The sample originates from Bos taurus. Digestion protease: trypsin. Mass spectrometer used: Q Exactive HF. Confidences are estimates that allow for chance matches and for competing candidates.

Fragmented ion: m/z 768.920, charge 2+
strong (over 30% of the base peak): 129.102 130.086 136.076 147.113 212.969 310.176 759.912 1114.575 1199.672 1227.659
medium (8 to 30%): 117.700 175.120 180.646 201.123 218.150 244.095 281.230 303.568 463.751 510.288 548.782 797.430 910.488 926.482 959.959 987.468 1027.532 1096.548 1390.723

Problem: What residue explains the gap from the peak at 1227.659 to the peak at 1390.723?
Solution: A gap of 163.064 fits tyrosine (Y), residue mass 163.063.

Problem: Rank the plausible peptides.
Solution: ELIRDEGITSLYK (prob. 0.99)

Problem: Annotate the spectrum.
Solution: 129.102 = y1-H2O | 130.086 = y1-NH3 | 136.076 = imm Y | 147.113 = y1 | 201.123 = internal SL | 310.176 = y2 | 463.751 = b8 2+ | 510.288 = y4 | 548.782 = b10-H2O 2+ | 759.912 = p-H2O 2+ | 910.488 = y8 | 1114.575 = b10 | 1227.659 = b11 | 1390.723 = b12

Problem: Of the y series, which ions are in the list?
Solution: y1, y2, y4 and y8.

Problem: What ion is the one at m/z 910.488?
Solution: Peak at m/z 910.488, assigned y8: the last 8 residues (EGITSLYK), charge 1+.